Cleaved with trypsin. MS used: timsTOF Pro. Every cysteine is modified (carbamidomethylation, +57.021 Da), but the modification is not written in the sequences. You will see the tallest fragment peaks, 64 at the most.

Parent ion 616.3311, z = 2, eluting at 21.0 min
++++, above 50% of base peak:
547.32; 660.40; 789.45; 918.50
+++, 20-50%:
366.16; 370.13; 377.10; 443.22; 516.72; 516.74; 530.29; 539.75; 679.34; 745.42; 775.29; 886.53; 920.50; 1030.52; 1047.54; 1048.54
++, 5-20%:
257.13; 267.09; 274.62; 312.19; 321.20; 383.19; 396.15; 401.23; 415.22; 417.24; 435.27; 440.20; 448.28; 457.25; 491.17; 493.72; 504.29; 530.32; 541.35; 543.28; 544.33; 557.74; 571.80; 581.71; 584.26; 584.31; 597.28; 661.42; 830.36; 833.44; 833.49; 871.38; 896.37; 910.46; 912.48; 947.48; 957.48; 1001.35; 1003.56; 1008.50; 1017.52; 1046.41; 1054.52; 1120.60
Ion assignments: 547.32 (y5), 660.40 (y6), 789.45 (y7), 918.50 (y8), 1047.54 (y9), 443.22 (b4), 530.29 (y5-NH3), 1030.52 (y9-NH3), 571.80 (y10-H2O++), 415.22 (a4)
Top hit: ALEEEITTGLR
Est. probability: 0.99
Modifications: none | Elemental formula: C52H90N14O20 | Mass error: +1.7 ppm | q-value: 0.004 | Protein: H(+)-transporting two-sector ATPase (PBANKA_1410400, A0A509ARF6) | Taxon: Plasmodium berghei | Stretches of unproven order: A1-L2, T7-R11